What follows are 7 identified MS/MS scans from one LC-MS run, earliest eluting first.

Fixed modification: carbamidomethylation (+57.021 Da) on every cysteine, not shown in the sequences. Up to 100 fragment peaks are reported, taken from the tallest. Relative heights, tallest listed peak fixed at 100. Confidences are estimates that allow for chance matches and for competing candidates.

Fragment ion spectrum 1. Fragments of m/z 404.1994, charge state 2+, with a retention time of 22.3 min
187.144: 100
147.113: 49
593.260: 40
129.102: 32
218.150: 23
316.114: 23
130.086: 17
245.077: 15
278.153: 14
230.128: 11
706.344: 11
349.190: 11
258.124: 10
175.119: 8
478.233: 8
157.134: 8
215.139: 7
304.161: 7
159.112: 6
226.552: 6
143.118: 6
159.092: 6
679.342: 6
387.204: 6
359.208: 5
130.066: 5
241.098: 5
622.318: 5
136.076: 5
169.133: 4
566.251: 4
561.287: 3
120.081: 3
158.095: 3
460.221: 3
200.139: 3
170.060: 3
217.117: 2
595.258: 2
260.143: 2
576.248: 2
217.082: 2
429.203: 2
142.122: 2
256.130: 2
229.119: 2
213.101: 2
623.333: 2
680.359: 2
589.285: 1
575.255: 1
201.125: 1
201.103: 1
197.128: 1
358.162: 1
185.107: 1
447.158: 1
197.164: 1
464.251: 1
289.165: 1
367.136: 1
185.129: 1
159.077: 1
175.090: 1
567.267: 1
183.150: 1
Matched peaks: 147.11 = y1 +K, 278.15 = y2 +M, 349.19 = y3 +A, 478.23 = y4 +E, 593.26 = y5 +D, 706.34 = y6 +L, 215.14 = b2 +TL, 129.10 = y1-H2O, 130.09 = y1-NH3, 260.14 = y2-H2O, 460.22 = y4-H2O, 575.26 = y5-H2O, 197.13 = b2-H2O, 187.14 = a2, 201.13 = LD-CO internal, 217.08 = DE-CO internal, 229.12 = LD internal, 245.08 = DE internal, 316.11 = DEA internal, 358.16 = LDE internal, 447.16 = DEAM internal
Proposed sequence: TLDEAMK [secure, 99%]

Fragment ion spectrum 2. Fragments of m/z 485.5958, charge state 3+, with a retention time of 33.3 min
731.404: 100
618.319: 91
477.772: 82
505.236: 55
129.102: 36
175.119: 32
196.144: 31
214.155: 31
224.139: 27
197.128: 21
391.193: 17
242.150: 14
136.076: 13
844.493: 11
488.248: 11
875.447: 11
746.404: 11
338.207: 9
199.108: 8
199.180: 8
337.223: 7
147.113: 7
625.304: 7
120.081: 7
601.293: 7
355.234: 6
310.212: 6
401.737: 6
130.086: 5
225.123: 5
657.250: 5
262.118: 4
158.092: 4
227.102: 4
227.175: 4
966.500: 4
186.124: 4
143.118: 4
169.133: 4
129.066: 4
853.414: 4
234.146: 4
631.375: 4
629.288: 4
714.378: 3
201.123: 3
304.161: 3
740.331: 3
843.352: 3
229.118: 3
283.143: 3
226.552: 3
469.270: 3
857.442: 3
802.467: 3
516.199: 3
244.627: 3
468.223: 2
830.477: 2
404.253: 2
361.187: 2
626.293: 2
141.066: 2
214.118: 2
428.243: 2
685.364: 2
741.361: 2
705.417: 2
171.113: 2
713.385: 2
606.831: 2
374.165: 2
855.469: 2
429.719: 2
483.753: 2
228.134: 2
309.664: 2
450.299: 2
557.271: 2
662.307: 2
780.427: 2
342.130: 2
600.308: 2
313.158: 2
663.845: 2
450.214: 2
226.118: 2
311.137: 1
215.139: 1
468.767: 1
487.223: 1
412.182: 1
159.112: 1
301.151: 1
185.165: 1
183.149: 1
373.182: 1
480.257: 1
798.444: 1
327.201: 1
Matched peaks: 175.12 = y1 +R, 304.16 = y2 +E, 391.19 = y3 +S, 488.25 = y4 +P, 244.63 = y4^2, 625.30 = y5 +H, 313.16 = y5^2, 740.33 = y6 +D, 853.41 = y7 +L, 966.50 = y8 +L, 483.75 = y8^2, 663.85 = y11^2 +FNV, 830.48 = b7, 158.09 = y1-NH3, 373.18 = y3-H2O, 374.17 = y3-NH3, 120.08 = F immonium
Proposed sequence: KFNVLLDHPSER [probable, 90%]

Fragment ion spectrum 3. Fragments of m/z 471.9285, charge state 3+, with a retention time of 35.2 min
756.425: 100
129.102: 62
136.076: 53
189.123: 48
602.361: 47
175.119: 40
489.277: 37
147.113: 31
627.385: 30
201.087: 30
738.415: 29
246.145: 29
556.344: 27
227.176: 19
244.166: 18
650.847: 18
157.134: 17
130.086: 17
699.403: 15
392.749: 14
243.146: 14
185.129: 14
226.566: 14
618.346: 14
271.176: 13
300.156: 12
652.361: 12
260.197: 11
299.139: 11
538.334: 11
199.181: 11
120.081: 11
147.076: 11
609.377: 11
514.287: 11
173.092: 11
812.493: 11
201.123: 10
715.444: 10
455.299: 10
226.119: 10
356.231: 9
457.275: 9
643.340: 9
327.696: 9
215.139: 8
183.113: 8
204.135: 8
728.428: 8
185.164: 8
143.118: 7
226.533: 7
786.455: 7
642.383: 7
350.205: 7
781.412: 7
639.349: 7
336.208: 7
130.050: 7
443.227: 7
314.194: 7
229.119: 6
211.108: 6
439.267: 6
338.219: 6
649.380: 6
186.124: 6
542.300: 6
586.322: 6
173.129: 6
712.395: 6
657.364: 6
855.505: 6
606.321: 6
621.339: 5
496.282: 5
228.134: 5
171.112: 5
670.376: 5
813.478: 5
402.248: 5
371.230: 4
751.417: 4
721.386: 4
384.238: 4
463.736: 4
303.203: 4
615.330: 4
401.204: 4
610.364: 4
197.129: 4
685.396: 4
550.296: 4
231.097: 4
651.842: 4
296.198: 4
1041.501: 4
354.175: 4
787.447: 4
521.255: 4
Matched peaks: 147.11 = y1 +K, 260.20 = y2 +L, 786.46 = y6, 615.33 = y10^2, 650.85 = y11^2 +A, 185.13 = b2 +IA, 1041.50 = b9, 521.26 = b9^2, 129.10 = y1-H2O, 130.09 = y1-NH3, 542.30 = y9-NH3^2, 606.32 = y10-H2O^2, 157.13 = a2, 120.08 = F immonium
Proposed sequence: IAEEGKHFELLK [probable, 90%]
Likely co-fragmented peptide: KAKEELIISNLR [z=3] - 175.12 = y1, 402.25 = y3, 457.28 = b4, 489.28 = y4, 586.32 = b5, 602.36 = y5, 699.40 = b6, 715.44 = y6, 812.49 = b7

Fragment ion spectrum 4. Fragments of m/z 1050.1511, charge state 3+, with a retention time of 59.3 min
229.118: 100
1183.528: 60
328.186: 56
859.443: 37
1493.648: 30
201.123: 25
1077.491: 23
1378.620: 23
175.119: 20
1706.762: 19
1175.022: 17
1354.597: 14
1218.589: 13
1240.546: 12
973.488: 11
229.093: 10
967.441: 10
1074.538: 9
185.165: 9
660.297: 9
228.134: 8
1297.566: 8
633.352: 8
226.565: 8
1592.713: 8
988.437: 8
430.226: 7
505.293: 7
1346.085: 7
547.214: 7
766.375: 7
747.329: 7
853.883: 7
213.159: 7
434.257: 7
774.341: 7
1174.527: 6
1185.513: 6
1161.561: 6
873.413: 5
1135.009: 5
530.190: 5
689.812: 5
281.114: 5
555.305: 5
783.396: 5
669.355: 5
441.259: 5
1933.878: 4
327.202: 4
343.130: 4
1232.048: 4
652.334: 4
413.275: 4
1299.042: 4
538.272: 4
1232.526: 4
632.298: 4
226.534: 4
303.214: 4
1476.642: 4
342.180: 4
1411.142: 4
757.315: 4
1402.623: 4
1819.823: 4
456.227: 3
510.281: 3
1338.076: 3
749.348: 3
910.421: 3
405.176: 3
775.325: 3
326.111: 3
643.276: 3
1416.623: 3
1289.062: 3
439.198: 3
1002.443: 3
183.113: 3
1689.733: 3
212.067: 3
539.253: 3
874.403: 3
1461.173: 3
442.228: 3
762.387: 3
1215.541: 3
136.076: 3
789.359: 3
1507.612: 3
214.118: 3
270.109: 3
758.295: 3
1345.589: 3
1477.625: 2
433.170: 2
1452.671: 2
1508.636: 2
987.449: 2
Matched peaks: 175.12 = y1 +R, 303.21 = y2 +K, 434.26 = y3 +M, 505.29 = y4 +A, 633.35 = y5 +Q, 762.39 = y6 +E, 859.44 = y7 +P, 430.23 = y7^2, 973.49 = y8 +N, 1074.54 = y9 +T, 1161.56 = y10 +S, 1218.59 = y11 +G, 1378.62 = y12 +C, 689.81 = y12^2, 1493.65 = y13 +D, 747.33 = y13^2, 1592.71 = y14 +V, 1706.76 = y15 +N, 853.88 = y15^2, 1819.82 = y16 +I, 910.42 = y16^2, 1933.88 = y17 +N, 967.44 = y17^2, 1077.49 = y19^2 +GY, 1135.01 = y20^2 +D, 1183.53 = y21^2 +P, 1240.55 = y22^2 +N, 1297.57 = y23^2 +N, 1354.60 = y24^2 +N, 1411.14 = y25^2 +I, 229.12 = b2 +VE, 328.19 = b3 +V, 555.31 = b5 +IN, 669.36 = b6 +N, 783.40 = b7 +N, 1215.54 = b11, 1476.64 = y13-NH3, 1689.73 = y15-NH3, 1174.53 = y21-H2O^2, 1175.02 = y21-NH3^2, 1232.05 = y22-NH3^2, 1289.06 = y23-NH3^2, 1345.59 = y24-H2O^2, 1346.09 = y24-NH3^2, 1402.62 = y25-NH3^2, 652.33 = b6-NH3, 766.38 = b7-NH3, 201.12 = a2, 185.17 = VI-CO internal, 213.16 = VI internal, 214.12 = NV internal, 228.13 = IN internal, 229.09 = NN internal, 270.11 = PDG internal, 327.20 = VIN internal, 433.17 = PDGY internal, 442.23 = INVD internal, 547.21 = PDGYN internal, 660.30 = PDGYNI internal, 136.08 = Y immonium
Proposed sequence: VEVINNNPDGYNINVDCGSTNPEQAMKR [secure, 99%]

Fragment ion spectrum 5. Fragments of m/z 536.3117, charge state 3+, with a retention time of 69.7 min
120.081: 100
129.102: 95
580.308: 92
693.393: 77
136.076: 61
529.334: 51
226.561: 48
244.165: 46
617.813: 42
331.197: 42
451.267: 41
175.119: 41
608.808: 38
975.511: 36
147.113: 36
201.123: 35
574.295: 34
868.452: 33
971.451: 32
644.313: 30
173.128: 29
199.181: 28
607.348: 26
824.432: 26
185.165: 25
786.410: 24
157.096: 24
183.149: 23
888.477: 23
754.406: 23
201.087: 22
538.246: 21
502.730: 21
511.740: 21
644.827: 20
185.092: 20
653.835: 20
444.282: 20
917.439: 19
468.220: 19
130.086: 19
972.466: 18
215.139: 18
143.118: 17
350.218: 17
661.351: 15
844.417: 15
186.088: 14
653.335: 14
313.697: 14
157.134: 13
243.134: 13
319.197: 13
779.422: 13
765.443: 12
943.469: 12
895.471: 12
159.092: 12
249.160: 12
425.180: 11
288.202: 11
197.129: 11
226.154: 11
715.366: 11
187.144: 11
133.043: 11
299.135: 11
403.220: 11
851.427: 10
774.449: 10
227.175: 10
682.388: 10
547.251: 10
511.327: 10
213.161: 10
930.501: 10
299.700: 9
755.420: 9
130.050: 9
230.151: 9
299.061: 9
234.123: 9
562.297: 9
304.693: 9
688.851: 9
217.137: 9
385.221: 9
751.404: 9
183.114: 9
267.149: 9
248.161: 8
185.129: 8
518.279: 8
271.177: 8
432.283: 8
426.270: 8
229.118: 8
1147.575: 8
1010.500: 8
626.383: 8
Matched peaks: 147.11 = y1 +K, 244.17 = y2 +P, 331.20 = y3 +S, 444.28 = y4 +I, 607.35 = y5 +Y, 754.41 = y6 +F, 868.45 = y7 +N, 201.12 = b2 +SL, 529.33 = b5 +KVT, 626.38 = b6 +P, 313.70 = b6^2, 682.39 = b12^2, 129.10 = y1-H2O, 130.09 = y1-NH3, 226.15 = y2-H2O, 157.10 = y3-H2O^2, 426.27 = y4-H2O, 851.43 = y7-NH3, 183.11 = b2-H2O, 511.33 = b5-H2O, 304.69 = b6-H2O^2, 173.13 = a2, 425.18 = NFY internal, 120.08 = F immonium, 136.08 = Y immonium
Proposed sequence: SLKVTPINFYISPK [secure, 99%]
Likely co-fragmented peptide: TKQEIDAMIEYIR [z=3] - 175.12 = y1, 230.15 = b2, 288.20 = y2, 451.27 = y3, 580.31 = y4, 693.39 = y5, 824.43 = y6, 895.47 = y7, 917.44 = b8, 1010.50 = y8

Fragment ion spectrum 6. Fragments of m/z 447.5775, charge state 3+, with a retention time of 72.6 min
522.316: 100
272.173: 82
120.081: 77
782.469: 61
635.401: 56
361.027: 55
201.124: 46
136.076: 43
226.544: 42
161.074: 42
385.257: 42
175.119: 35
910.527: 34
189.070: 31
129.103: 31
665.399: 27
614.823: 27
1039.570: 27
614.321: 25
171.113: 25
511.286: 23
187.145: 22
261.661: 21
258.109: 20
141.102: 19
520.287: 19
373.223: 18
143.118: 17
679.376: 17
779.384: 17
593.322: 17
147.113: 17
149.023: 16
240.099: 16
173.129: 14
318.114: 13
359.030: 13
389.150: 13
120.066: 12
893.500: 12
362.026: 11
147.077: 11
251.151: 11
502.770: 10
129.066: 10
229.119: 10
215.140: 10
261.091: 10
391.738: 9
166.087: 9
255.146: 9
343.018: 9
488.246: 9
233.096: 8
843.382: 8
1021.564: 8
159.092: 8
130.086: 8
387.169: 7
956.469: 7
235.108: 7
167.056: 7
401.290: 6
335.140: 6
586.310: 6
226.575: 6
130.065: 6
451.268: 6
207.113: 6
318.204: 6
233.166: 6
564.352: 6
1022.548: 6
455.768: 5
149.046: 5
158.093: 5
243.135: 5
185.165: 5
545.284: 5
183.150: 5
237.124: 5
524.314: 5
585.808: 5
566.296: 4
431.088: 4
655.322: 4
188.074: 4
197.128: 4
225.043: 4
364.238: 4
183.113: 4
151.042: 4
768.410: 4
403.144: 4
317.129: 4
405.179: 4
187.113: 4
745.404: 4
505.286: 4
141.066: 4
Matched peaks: 175.12 = y1 +R, 272.17 = y2 +P, 385.26 = y3 +L, 522.32 = y4 +H, 261.66 = y4^2, 635.40 = y5 +I, 318.20 = y5^2, 782.47 = y6 +F, 391.74 = y6^2, 910.53 = y7 +Q, 455.77 = y7^2, 1039.57 = y8 +E, 520.29 = y8^2, 585.81 = y9^2 +M, 614.32 = y10^2 +G, 171.11 = b2 +IG, 956.47 = b8, 158.09 = y1-NH3, 255.15 = y2-NH3, 505.29 = y4-NH3, 893.50 = y7-NH3, 1021.56 = y8-H2O, 1022.55 = y8-NH3, 511.29 = y8-H2O^2, 143.12 = a2, 161.07 = GM-CO internal, 189.07 = GM internal, 233.10 = ME-CO internal, 240.10 = EQ-H2O internal, 251.15 = IH internal, 258.11 = EQ internal, 261.09 = ME internal, 318.11 = GME internal, 364.24 = IHL internal, 387.17 = EQF-H2O internal, 389.15 = MEQ internal, 405.18 = EQF internal, 120.08 = F immonium, 586.31 = y9^2+i, 614.82 = y10^2+i
Proposed sequence: IGMEQFIHLPR [secure, 99%]

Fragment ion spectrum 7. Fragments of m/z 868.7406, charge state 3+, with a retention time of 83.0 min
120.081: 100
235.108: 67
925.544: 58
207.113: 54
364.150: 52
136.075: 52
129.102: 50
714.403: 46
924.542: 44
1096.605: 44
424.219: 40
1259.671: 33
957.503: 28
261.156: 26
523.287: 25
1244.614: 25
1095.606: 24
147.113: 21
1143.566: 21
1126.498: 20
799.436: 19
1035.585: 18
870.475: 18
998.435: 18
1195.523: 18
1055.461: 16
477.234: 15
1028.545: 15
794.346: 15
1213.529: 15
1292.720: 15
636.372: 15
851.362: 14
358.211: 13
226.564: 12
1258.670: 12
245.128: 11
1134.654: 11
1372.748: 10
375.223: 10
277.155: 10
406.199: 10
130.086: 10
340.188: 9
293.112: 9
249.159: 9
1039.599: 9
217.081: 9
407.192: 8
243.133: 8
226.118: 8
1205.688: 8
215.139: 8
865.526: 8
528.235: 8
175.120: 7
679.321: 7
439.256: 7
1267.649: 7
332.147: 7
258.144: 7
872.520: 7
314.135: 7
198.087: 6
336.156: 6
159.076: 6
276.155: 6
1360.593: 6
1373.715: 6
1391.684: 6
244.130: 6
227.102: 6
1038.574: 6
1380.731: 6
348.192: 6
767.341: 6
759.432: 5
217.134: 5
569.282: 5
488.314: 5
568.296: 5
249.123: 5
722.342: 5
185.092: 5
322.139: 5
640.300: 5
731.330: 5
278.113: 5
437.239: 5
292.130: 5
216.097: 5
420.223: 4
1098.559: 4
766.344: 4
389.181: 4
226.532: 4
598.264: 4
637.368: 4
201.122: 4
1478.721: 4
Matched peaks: 147.11 = y1 +K, 261.16 = y2 +N, 424.22 = y3 +Y, 523.29 = y4 +V, 636.37 = y5 +L, 799.44 = y6 +Y, 870.48 = y7 +A, 957.50 = y8 +S, 1028.55 = y9 +A, 1143.57 = y10 +D, 1244.61 = y11 +T, 1391.68 = y12 +F, 1478.72 = y13 +S, 420.22 = b3 +KYQ, 679.32 = b5 +QM, 794.35 = b6 +D, 998.44 = b8 +GF, 1055.46 = b9 +G, 528.24 = b9^2, 1126.50 = b10 +A, 1213.53 = b11 +S, 1360.59 = b12 +F, 731.33 = b13^2 +T, 129.10 = y1-H2O, 130.09 = y1-NH3, 244.13 = y2-NH3, 407.19 = y3-NH3, 1195.52 = b11-H2O, 598.26 = b11-H2O^2, 198.09 = GAS-H2O internal, 216.10 = GAS internal, 322.14 = SAY internal, 336.16 = SFT internal, 348.19 = AYL internal, 120.08 = F immonium, 136.08 = Y immonium
Proposed sequence: KYQQMDGFGASFTDASAYLVYNK [secure, 99%]
Likely co-fragmented peptide: AYELYGNPLPEIVEK [z=2] - 235.11 = b2, 276.16 = y2, 364.15 = b3, 375.22 = y3, 477.23 = b4, 640.30 = b5, 714.40 = y6, 924.54 = y8, 1095.61 = y10, 1258.67 = y11

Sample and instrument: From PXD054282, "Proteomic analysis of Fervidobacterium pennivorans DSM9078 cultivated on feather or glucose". The analysed material came from Fervidobacterium pennivorans DSM 9078. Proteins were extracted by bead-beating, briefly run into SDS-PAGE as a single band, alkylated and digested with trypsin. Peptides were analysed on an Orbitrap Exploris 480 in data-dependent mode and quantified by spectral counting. Recorded for this sample: strain: DSM 9078; genome: CP003260. The digestion used trypsin. Acquisition was done on Orbitrap Exploris 480.